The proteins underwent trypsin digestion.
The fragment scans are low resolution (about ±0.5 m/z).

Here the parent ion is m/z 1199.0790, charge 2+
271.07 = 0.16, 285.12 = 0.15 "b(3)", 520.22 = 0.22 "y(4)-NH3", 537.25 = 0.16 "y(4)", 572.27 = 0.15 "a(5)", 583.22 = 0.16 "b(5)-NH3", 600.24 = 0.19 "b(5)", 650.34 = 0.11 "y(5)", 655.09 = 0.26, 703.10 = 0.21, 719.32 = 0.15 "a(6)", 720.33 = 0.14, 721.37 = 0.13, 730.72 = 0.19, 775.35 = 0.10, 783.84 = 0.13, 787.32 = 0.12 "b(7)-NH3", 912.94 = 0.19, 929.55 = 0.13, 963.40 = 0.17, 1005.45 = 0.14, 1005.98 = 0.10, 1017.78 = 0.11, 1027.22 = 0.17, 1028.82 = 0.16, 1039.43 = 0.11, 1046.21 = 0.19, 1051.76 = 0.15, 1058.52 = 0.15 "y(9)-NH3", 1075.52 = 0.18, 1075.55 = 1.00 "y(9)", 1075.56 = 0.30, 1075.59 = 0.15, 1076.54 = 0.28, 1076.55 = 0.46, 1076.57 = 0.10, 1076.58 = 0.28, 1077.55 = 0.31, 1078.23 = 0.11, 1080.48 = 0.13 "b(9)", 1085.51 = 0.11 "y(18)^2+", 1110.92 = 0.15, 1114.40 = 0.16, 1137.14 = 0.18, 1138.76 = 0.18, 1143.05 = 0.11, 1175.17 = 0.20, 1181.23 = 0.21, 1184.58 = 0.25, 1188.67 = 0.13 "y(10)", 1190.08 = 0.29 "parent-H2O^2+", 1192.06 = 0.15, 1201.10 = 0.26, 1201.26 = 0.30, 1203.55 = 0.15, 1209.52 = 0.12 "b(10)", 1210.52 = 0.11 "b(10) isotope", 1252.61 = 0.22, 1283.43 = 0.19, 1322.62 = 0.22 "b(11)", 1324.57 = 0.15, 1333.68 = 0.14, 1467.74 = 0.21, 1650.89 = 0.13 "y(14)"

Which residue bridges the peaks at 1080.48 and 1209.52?
The gap is 129.04, which matches glutamate (E), residue mass 129.04.

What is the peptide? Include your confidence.
NLGWEFGEFEIPEQALNTFR
How sure: secure, 99%